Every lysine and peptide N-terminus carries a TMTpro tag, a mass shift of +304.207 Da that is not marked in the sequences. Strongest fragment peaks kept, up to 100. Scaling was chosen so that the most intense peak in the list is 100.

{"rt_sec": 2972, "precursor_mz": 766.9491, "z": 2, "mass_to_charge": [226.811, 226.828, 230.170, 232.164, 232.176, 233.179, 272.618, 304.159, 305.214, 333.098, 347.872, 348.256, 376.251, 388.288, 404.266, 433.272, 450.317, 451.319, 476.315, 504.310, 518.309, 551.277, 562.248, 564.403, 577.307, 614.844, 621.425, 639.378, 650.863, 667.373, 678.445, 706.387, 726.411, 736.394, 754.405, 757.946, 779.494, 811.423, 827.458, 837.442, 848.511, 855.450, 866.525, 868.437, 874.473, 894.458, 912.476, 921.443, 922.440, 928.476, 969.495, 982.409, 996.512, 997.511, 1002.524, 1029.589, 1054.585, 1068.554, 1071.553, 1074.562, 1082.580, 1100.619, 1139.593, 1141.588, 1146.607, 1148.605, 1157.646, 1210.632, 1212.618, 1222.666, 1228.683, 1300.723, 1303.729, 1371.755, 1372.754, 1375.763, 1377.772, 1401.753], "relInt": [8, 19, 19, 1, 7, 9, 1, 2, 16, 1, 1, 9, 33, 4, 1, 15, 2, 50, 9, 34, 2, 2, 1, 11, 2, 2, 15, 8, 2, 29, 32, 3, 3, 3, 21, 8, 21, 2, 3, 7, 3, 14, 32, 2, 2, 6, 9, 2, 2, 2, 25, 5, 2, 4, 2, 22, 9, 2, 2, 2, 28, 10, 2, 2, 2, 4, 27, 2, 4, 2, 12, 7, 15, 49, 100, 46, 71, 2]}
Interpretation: AGAYSTGGIK (confidence 99%)
Molecular formula: C56[13C]14H115N13[15N]4O20
Precursor mass error: -1.2 ppm
Bonds covered: 9 of 9
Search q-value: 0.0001
Protein match: Uncharacterized protein (Bd3772, Q6MGZ3)
Residues: 122-131
Precursor neutral mass: 1531.884 Da
Residues whose order the peaks leave open: none
Assigned peaks:
305.214 cleaved tag
348.256 a1
376.251 b1
433.272 b2
451.319 y1
476.315 a3
504.310 b3
564.403 y2
621.425 y3
639.378 a4
667.373 b4
678.445 y4
726.411 a5
736.394 b5-H2O
754.405 b5
757.946 prec-H2O++
779.494 y5
827.458 a6
837.442 b6-H2O
848.511 y6-H2O
855.450 b6
866.525 y6
894.458 b7-H2O
912.476 b7
969.495 b8
1029.589 y7
1054.585 a9
1082.580 b9
1100.619 y8
1157.646 y9

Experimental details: The sample originates from Bdellovibrio bacteriovorus HD100. The sample: strain: HD100 and K-12 MG1655; material: cell pellet; genotype: wild type; medium: Ca/HEPES buffer. Cleavage enzyme: trypsin. Instrument: Orbitrap Fusion Lumos.